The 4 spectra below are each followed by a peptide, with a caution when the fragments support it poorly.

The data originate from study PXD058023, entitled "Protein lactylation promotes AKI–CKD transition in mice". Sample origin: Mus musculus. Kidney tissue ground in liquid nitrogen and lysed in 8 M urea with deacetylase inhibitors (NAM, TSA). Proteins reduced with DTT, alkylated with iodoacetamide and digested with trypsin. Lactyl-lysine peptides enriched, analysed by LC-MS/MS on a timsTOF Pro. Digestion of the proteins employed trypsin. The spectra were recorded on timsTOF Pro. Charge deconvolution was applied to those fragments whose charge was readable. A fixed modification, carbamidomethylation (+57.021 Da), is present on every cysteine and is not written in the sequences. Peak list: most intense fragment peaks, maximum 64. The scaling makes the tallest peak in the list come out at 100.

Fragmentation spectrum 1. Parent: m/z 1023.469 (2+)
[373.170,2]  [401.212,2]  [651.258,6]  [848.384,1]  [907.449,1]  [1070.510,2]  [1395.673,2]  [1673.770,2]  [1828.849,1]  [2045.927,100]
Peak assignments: 401.212: y3, 907.449: y6, 1070.510: y7, 1395.673: y10, 1673.770: y12, 373.170: b4, 651.258: b6, 2045.927: p
First choice: TDGVYDPVEYEK(+86.04)YPER
Assignment confidence: possible, 40%
Could also be: nothing close

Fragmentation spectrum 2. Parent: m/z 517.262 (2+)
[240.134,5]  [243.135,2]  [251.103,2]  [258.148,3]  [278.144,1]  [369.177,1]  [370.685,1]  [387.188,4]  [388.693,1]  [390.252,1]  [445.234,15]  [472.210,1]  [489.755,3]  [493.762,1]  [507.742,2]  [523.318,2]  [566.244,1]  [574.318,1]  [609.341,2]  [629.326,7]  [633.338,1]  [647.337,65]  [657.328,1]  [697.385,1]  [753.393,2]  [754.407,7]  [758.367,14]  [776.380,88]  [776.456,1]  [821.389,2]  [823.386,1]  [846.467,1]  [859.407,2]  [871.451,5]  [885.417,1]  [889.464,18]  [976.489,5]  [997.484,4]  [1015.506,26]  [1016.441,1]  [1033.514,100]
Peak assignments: 647.337: y4, 776.380: y5, 388.693: y5²⁺, 889.464: y6, 445.234: y6²⁺, 976.489: y7, 258.148: b3, 387.188: b4, 859.407: b7, 629.326: y4-H2O, 758.367: y5-H2O, 871.451: y6-H2O, 240.134: b3-H2O, 369.177: b4-H2O, 1033.514: p, 243.135: internal LE
First choice: GSLEEEK(+86.04)R
Assignment confidence: probable, 85%
Could also be: nothing close
Bonds covered: 5 of 7

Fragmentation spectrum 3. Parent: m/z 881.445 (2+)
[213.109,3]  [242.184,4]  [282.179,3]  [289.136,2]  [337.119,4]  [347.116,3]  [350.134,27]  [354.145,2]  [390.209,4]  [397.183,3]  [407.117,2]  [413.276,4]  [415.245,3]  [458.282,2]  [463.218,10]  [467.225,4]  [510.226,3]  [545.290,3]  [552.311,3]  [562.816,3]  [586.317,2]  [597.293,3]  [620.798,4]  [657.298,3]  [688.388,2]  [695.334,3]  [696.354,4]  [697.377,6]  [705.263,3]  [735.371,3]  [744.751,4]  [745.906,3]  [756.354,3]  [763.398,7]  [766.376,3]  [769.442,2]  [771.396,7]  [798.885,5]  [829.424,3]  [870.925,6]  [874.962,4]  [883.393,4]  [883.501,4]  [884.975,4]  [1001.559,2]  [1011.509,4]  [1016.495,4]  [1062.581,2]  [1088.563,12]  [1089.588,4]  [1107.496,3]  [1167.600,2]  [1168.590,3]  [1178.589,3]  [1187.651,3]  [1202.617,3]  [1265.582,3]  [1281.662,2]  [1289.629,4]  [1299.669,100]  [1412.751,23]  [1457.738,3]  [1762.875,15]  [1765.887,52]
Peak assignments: 1088.563: y8, 1202.617: y9, 1299.669: y10, 1412.751: y11, 350.134: b3, 463.218: b4, 1281.662: y10-H2O, 282.179: internal ALP
First choice: DYALPNPSWTK(+86.04)DLR
Assignment confidence: possible, 40%
Could also be: nothing close

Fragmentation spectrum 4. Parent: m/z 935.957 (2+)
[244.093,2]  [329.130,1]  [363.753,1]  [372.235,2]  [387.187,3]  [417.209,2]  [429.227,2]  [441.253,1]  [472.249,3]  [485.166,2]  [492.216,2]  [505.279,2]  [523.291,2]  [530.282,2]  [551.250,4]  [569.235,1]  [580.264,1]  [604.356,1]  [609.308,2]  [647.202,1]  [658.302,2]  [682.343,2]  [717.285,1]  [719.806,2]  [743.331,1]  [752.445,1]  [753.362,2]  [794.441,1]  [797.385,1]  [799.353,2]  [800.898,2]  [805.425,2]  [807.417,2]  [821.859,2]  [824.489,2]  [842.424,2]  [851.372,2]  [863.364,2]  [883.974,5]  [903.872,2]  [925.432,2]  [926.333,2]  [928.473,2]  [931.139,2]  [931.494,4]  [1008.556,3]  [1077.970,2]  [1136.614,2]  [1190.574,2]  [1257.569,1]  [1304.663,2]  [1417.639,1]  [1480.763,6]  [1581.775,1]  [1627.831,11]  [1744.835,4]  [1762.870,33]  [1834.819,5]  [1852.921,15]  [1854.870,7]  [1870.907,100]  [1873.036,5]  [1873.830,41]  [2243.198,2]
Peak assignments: 794.441: y6, 1008.556: y7, 1136.614: y8, 1480.763: y11, 1627.831: y12, 244.093: b2, 492.216: b4, 863.364: b7, 1190.574: b9, 387.187: y3-H2O, 805.425: y12-H2O²⁺, 717.285: b6-H2O, 1870.907: p
First choice: DQFTDQQK(+86.04)LIYEEK
Assignment confidence: unlikely, 35%
Could also be: nothing close